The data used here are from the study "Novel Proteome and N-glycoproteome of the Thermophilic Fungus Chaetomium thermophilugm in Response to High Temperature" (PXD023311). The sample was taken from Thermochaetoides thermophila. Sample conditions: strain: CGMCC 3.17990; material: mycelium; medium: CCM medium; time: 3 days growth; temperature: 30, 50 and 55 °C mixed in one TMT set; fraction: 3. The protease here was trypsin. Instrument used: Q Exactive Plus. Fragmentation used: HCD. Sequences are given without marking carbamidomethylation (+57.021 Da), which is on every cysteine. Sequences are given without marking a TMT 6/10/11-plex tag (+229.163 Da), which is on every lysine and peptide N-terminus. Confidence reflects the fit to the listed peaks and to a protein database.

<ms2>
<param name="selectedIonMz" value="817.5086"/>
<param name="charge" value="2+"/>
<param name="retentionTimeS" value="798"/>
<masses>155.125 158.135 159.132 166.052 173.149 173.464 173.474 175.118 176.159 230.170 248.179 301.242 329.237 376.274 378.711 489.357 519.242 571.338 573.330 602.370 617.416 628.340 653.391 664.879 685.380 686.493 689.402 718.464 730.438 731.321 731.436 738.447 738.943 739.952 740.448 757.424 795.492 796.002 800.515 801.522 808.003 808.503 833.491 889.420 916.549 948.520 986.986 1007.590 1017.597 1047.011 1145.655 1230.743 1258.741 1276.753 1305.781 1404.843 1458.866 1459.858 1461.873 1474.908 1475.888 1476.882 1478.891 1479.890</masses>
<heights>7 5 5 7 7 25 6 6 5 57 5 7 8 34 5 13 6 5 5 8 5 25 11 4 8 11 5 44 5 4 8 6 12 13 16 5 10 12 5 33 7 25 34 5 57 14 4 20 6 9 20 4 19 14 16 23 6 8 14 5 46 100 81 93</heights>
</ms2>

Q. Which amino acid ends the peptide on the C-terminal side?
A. The residue is lysine (K).

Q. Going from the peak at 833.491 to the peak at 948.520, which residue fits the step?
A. The distance between the peaks is 115.029, which fits the residue mass of aspartate (D), 115.027.

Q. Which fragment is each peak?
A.
916.55 b4
230.17 intact tag
718.46 y4
833.49 y5
376.27 y1
801.52 b3
808.50 prec-H2O^2+
1145.66 b6
1258.74 b7
1305.78 y7
948.52 y6
489.36 y2
653.39 y7^2+
686.49 b2
329.24 b1
301.24 a1
1017.60 b5
573.33 b6^2+
617.42 y3
1230.74 a7

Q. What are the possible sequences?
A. VKDDTQLK
Est. probability: 99%

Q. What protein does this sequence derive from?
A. Actin-related protein 2/3 complex subunit (CTHT_0054040, G0SBL8, Chaetomium thermophilum), residues 313 to 320.

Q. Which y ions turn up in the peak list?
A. y1, y2, y3, y4, y5, y6 and y7.

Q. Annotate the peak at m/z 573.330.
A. m/z 573.330, ion b6^2+, the first 6 residues (VKDDTQ), charge 2+.

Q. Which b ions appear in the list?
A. b1, b2, b3, b4, b5, b6 and b7.